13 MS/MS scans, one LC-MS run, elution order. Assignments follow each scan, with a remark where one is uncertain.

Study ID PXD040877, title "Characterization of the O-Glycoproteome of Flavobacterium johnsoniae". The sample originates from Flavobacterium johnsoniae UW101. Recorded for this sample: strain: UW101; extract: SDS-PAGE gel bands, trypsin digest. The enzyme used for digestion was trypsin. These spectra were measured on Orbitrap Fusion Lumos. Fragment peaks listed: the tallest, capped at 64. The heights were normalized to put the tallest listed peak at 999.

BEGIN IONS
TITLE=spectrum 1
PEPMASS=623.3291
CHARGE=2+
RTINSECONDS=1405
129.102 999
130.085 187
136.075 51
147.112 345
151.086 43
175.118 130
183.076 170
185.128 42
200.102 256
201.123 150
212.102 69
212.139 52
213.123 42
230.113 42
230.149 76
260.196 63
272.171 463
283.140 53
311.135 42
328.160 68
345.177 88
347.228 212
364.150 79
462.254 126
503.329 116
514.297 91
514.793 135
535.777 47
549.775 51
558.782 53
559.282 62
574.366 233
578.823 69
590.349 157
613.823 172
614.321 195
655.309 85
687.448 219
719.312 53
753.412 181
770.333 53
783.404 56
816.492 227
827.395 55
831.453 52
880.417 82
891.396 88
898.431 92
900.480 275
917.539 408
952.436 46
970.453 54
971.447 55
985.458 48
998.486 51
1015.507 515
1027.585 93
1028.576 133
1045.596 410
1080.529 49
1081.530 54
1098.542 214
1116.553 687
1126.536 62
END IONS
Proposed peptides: {"KTDFYKDSLK isolated at M+1": "99%"}
Bond coverage: 9 of 9; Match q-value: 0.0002
Ions assigned: y1-H2O 129.102; y1-NH3 130.085; imm. Y 136.075; y1 147.112; internal SL 201.123; b2-H2O 212.139; b2-NH3 213.123; b2 230.149; y2 260.196; b5^2 328.160; b3 345.177; y3 347.228; internal TDF 364.150; y4 462.254; b9^2 549.775; y9^2 558.782; y9^2 13C 559.282; y5 590.349; precursor-H2O^2 613.823; precursor-NH3^2 614.321; b5 655.309; y6 753.412; b6 783.404; b7-H2O 880.417; b7 898.431; y7 900.480; b8 985.458; y8-NH3 998.486; y8 1015.507; b9-H2O 1080.529; b9-H2O 13C 1081.530; b9 1098.542; y9 1116.553

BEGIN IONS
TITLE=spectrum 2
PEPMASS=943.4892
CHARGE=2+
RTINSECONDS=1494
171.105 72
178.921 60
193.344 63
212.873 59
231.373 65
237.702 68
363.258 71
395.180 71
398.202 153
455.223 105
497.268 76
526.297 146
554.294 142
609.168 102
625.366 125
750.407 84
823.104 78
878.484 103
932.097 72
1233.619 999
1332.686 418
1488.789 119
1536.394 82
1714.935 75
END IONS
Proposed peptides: {"[Delta:H(2)C(2)]-AGKDGVVPEEKNVYAQR": "35%", "another sequence or form": "65%"}
Ions assigned: b4 398.202; b5 455.223; a6 526.297; b6 554.294; b8 750.407; y7 878.484; y10 1233.619; y11 1332.686; y13 1488.789

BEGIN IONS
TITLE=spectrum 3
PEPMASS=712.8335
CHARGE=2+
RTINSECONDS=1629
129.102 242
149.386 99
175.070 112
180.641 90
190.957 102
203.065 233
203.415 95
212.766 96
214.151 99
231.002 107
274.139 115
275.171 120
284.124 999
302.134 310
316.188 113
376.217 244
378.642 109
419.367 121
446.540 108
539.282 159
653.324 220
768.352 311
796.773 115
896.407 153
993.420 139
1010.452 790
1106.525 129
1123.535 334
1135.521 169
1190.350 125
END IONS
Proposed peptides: {"DSVINQN[Deamidated]NYTQK": "85%", "DSVINQNN[Deamidated]YTQK": "10%"}
Bond coverage: 9 of 11; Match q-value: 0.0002
Ions assigned (first sequence): y1-H2O 129.102; a2 175.070; b2 203.065; a3 274.139; y2 275.171; b3-H2O 284.124; b3 302.134; y3 376.217; y4 539.282; y5 653.324; y6 768.352; y7 896.407; y8-NH3 993.420; y8 1010.452; y9 1123.535

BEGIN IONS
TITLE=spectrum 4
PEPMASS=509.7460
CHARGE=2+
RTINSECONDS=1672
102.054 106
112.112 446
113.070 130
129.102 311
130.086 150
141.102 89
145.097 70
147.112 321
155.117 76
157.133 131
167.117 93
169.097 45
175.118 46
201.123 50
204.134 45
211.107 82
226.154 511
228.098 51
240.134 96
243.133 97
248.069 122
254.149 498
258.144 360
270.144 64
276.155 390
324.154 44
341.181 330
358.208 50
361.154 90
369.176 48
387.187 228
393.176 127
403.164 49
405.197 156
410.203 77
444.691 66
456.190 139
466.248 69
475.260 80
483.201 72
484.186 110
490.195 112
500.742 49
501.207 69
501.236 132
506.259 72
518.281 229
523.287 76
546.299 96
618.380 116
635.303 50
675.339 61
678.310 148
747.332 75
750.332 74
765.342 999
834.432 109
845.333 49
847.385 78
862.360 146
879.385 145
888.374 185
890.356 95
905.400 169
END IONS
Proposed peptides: {"[Delta:H(2)C(2)]-LNSC[Carbamidomethyl]LEEK": "85%", "another sequence or form": "15%"}
Bond coverage: 7 of 7; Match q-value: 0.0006
Ions assigned: imm. E 102.054; a1 112.112; y1-H2O 129.102; y1-NH3 130.086; y1 147.112; a2 226.154; internal LE 243.133; internal SC[Carbamidomethyl] 248.069; b2 254.149; y2-H2O 258.144; y2 276.155; b3-NH3 324.154; b3 341.181; internal SC[Carbamidomethyl]L 361.154; y3-H2O 387.187; internal C[Carbamidomethyl]LE 403.164; y3 405.197; b4-H2O 483.201; b4-NH3 484.186; internal SC[Carbamidomethyl]LE 490.195; precursor-H2O^2 500.742; b4 501.207; precursor-NH3^2 501.236; y4 518.281; y5 678.310; y6-H2O 747.332; y6 765.342; y7-NH3 862.360; y7 879.385

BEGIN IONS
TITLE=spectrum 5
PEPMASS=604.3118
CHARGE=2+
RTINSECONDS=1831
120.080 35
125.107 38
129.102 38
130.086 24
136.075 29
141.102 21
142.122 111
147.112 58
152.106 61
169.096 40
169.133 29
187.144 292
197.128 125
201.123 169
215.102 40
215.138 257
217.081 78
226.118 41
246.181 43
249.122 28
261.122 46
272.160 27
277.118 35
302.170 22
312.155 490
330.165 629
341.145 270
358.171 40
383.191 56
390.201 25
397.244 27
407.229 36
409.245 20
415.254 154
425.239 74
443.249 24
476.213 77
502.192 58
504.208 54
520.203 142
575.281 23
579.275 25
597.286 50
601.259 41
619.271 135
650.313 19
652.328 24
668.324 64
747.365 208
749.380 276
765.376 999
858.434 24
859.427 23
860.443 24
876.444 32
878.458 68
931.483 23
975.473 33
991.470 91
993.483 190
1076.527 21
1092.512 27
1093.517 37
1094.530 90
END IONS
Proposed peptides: none found

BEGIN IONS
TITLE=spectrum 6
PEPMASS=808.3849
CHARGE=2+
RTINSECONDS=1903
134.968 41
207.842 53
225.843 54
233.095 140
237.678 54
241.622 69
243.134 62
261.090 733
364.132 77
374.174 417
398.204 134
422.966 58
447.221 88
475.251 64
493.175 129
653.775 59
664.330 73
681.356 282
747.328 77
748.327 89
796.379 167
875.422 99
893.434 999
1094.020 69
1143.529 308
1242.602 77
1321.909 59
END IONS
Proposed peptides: {"MELVSYPN[Deamidated]GKGYEK": "90%"}
Bond coverage: 6 of 13; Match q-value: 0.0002
Ions assigned: a2 233.095; internal EL 243.134; b2 261.090; b3 374.174; internal PN[Deamidated]GK 398.204; y8^2 447.221; y6-NH3 664.330; y6 681.356; y7 796.379; y8-H2O 875.422; y8 893.434; y10 1143.529; y11 1242.602

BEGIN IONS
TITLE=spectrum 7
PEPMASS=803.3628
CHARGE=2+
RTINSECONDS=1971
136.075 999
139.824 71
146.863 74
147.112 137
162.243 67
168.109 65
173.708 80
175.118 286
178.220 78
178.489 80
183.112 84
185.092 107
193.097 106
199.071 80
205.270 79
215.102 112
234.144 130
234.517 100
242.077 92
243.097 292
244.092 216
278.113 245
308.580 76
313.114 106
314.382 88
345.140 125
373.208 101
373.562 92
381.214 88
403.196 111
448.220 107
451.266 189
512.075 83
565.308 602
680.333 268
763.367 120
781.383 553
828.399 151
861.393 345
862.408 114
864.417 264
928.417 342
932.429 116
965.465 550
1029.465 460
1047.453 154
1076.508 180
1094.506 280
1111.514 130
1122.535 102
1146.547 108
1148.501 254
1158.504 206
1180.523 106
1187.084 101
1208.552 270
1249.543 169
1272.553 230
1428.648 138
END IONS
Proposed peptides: {"LGYNETM[Oxidation]TN[Deamidated]NYLR": "90%", "LGYNETM[Oxidation]TNN[Deamidated]YLR": "5%"}
Bond coverage: 9 of 12; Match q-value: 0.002
Ions assigned (first sequence): imm. Y 136.075; y1 175.118; internal NET 345.140; b4 448.220; y3 451.266; y4 565.308; y5 680.333; y6-H2O 763.367; y6 781.383; y7-CH4SO 864.417; y7 928.417; y8-CH4SO 965.465; y8 1029.465; y9-CH4SO 1094.506; y9 1158.504; y10-CH4SO 1208.552; y10 1272.553

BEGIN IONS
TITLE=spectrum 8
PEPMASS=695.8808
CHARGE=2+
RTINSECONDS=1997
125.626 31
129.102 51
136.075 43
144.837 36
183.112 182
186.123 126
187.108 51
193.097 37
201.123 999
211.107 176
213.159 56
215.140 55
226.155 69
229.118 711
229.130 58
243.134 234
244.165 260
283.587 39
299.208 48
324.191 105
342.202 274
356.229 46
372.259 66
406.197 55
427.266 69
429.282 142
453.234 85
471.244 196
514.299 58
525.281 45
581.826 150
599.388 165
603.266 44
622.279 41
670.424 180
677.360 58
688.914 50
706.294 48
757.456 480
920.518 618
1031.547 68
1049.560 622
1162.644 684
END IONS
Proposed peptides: {"[Acetyl]-SVLEYSAGLGKPK": "65%", "another sequence or form": "35%"}
Ions assigned: y1-H2O 129.102; imm. Y 136.075; internal GK 186.123; a2 201.123; b2-H2O 211.107; internal VL 213.159; internal LE-CO 215.140; y2-H2O 226.155; b2 229.118; internal LE 243.134; y2 244.165; internal LGK 299.208; b3-H2O 324.191; b3 342.202; internal GLGK 356.229; y3 372.259; internal LEY 406.197; y4 429.282; b4-H2O 453.234; b4 471.244; y10^2 525.281; y11^2 581.826; y6 599.388; y7 670.424; y8 757.456; y9 920.518; y10-H2O 1031.547; y10 1049.560; y11 1162.644

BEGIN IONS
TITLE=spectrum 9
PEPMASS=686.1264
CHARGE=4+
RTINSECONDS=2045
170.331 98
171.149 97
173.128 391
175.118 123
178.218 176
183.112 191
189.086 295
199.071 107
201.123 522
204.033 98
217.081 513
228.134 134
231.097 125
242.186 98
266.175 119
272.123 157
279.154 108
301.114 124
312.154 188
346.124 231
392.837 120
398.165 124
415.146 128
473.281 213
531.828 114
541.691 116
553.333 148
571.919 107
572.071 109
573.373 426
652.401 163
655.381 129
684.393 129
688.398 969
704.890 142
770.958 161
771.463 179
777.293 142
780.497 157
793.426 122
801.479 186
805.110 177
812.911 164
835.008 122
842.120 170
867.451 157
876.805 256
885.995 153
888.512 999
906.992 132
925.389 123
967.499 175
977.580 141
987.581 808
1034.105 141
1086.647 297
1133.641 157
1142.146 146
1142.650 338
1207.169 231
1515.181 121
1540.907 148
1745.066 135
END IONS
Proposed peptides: {"ISEESENTALKPKDLVVSLN[Deamidated]GQKIK": "90%"}
Bond coverage: 10 of 24; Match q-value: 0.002
Ions assigned: a2 173.128; b2-H2O 183.112; internal SE-CO 189.086; internal SE-H2O 199.071; b2 201.123; internal SE 217.081; y2-H2O 242.186; internal N[Deamidated]GQ 301.114; b3-H2O 312.154; internal SEE 346.124; internal PKDLV 553.333; y5 573.373; internal PKDLVV 652.401; y6 688.398; y7 801.479; y24^3 876.805; y8 888.512; y9 987.581; y19^2 1034.105; y10 1086.647; y21-NH3^2 1133.641; y21^2 1142.146; y21^2 13C 1142.650

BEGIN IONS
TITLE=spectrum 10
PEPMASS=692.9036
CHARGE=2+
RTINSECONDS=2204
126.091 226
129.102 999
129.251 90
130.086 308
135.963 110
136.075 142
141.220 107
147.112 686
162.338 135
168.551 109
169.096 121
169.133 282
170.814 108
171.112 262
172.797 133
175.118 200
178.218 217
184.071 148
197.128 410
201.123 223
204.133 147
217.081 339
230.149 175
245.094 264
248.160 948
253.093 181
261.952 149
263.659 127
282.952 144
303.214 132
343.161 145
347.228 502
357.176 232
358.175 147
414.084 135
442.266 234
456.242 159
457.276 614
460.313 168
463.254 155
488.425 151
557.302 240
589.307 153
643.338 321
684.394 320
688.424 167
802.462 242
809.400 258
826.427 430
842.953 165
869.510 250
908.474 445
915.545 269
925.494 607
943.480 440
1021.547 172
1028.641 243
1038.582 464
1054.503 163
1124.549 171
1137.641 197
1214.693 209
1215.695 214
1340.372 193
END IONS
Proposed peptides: {"[Acetyl]-KGEILNEVIVTK": "90%"}
Bond coverage: 10 of 11; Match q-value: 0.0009
Ions assigned: y1-H2O 129.102; y1-NH3 130.086; y1 147.112; b1 171.112; internal VT 201.123; y2-H2O 230.149; y2 248.160; internal NEV 343.161; y3 347.228; b3 357.176; internal LNEV 456.242; y4 460.313; b8^2 463.254; precursor-NH3^2 684.394; y6 688.424; y7 802.462; b7-NH3 809.400; b7 826.427; b8-NH3 908.474; y8 915.545; b8 925.494; b9-NH3 1021.547; y9 1028.641; b9 1038.582; b10 1137.641; y11 1214.693; y11 13C 1215.695

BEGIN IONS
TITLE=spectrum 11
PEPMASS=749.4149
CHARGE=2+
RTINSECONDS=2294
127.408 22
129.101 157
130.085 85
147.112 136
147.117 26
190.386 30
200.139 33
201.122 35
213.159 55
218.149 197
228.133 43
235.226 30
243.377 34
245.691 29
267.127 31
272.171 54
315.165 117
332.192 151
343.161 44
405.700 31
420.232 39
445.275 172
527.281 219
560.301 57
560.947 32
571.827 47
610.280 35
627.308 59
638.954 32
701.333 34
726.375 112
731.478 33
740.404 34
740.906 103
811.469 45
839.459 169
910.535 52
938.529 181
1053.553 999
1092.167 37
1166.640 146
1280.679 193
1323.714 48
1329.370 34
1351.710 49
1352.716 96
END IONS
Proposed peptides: {"[Delta:H(2)C(2)]-ITDRDVIVDINAK": "85%", "another sequence or form": "15%"}
Bond coverage: 9 of 12; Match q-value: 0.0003
Ions assigned: y1-H2O 129.101; y1-NH3 130.085; y1 147.112; y2-H2O 200.139; y2-NH3 201.122; a2 213.159; y2 218.149; internal IN 228.133; y3-NH3 315.165; y3 332.192; internal DIN 343.161; b7^2 420.232; y4 445.275; b9^2 527.281; y5 560.301; y10^2 571.827; b5-NH3 610.280; b5 627.308; b6 726.375; precursor-H2O^2 740.404; precursor-NH3^2 740.906; a7 811.469; b7 839.459; a8 910.535; b8 938.529; b9 1053.553; b10 1166.640; b11 1280.679; a12 1323.714; b12 1351.710

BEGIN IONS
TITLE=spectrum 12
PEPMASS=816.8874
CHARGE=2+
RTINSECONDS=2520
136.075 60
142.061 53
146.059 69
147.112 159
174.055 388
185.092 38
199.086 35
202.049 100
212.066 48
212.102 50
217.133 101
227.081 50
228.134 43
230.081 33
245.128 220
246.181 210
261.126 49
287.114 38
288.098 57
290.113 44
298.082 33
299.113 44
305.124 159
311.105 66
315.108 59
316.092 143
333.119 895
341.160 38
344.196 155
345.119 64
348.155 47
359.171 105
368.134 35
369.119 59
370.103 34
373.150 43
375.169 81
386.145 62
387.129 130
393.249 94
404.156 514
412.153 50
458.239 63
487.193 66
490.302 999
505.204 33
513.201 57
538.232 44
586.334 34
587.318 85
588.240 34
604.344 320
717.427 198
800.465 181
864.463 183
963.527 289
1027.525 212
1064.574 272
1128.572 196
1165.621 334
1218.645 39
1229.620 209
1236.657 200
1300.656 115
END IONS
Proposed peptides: {"NW[Dioxidation]ATTYM[Oxidation]INPFVK": "90%"}
Bond coverage: 11 of 12; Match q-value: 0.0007
Ions assigned: imm. Y 136.075; y1 147.112; internal NP 212.102; internal PF-CO 217.133; internal IN 228.134; internal PF 245.128; y2 246.181; internal M[Oxidation]I 261.126; internal W[Dioxidation]A 290.113; a2 305.124; internal YM[Oxidation] 311.105; b2-H2O 315.108; b2-NH3 316.092; b2 333.119; internal PFV 344.196; internal NPF 359.171; internal M[Oxidation]IN 375.169; b3-H2O 386.145; b3-NH3 387.129; y3 393.249; b3 404.156; internal TYM[Oxidation] 412.153; internal NPFV 458.239; b4-H2O 487.193; y4 490.302; b4 505.204; internal TTYM[Oxidation] 513.201; internal YM[Oxidation]IN 538.232; y5-NH3 587.318; b5-H2O 588.240; y5 604.344; y6 717.427; y7-CH4SO 800.465; y7 864.463; y8-CH4SO 963.527; y8 1027.525; y9-CH4SO 1064.574; y9 1128.572; y10-CH4SO 1165.621; y10 1229.620; y11-CH4SO 1236.657; y11 1300.656

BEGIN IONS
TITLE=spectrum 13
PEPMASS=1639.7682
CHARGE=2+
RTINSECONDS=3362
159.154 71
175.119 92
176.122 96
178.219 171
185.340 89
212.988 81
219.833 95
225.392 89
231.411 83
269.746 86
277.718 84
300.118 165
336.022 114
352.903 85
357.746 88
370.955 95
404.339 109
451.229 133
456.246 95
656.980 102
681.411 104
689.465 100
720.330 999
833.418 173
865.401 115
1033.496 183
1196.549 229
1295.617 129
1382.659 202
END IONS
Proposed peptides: {"YQPDSFYGTPEGANIALASVYAEIPGDFER isolated at M+1": "90%"}
Bond coverage: 8 of 29; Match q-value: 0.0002
Ions assigned: y1 175.119; internal PDS 300.118; y3 451.229; y6 720.330; y7 833.418; y9 1033.496; y10 1196.549; y11 1295.617; y12 1382.659